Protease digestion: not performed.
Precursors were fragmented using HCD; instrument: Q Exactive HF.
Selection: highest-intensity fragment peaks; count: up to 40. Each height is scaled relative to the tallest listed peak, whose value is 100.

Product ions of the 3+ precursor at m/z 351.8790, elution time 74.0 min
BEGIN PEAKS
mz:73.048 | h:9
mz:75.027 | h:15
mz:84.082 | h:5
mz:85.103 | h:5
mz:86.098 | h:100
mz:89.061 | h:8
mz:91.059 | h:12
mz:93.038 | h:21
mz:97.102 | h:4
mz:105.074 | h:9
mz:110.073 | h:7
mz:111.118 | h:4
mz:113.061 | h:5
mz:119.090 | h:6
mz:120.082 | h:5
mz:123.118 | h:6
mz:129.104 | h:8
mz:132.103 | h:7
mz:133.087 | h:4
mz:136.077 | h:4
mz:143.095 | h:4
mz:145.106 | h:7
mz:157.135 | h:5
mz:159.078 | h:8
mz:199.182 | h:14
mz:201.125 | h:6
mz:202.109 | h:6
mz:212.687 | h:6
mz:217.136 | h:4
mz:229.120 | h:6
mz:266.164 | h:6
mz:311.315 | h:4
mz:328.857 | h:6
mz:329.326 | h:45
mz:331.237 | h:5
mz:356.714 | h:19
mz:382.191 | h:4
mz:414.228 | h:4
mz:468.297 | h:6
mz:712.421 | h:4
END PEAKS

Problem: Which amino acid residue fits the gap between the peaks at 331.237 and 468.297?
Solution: Gap 137.060: histidine (H), residue mass 137.059.

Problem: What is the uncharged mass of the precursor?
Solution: Neutral mass = 3 × (m/z − 1.00728) = 1052.615 Da.

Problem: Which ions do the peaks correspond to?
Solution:
  132.10 y1
  331.24 y3
  468.30 y4
  712.42 y6
  356.71 y6²⁺
  414.23 y7²⁺
  199.18 a2
  201.13 int(ID-CO)
  229.12 int(ID)
  266.16 int(HK)
  382.19 int(PFH)
  84.08 imm(K-NH3)
  86.10 imm(L/I)
  110.07 imm(H)
  120.08 imm(F)

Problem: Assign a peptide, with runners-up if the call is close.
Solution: LIDPFHKAI
How sure: 99%
Other possibilities: none in contention